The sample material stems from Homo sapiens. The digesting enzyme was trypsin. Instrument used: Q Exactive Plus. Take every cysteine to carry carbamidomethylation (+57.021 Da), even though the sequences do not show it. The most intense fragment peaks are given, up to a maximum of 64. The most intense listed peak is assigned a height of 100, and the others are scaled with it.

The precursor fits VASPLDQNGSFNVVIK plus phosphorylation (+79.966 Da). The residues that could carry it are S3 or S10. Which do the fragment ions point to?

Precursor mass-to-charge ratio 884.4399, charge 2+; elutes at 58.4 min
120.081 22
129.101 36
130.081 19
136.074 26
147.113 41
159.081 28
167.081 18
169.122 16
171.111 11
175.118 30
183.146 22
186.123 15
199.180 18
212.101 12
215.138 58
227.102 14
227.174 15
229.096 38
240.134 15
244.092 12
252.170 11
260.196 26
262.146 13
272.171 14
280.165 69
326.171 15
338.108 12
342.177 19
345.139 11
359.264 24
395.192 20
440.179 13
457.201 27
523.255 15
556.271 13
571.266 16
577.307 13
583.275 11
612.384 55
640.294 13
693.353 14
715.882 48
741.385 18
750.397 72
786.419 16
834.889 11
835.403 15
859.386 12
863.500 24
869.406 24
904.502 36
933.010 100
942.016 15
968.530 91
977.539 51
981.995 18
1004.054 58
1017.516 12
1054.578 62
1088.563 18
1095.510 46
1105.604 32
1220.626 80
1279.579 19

The position is S3, as in VAS[Phospho]PLDQNGSFNVVIK. For y13++ at 715.882, y9 at 977.539 and y11 at 1220.626, S3 gives a match and placement on S10 gives none.

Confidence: confident, 99%
Interpreted peaks:
- y11, 1220.63
- y14-H3PO4++, 750.40
- y9, 977.54
- y13++, 715.88
- y1, 147.11
- y1-H2O, 129.10
- y10, 1105.60
- y2, 260.20
- y3, 359.26
- y8, 863.50
- imm(F), 120.08
- y10-NH3, 1088.56
- int PLD, 326.17
- b3-H3PO4, 240.13
- b7-H3PO4, 693.35
- b3, 338.11
- b2, 171.11
- y15++, 834.89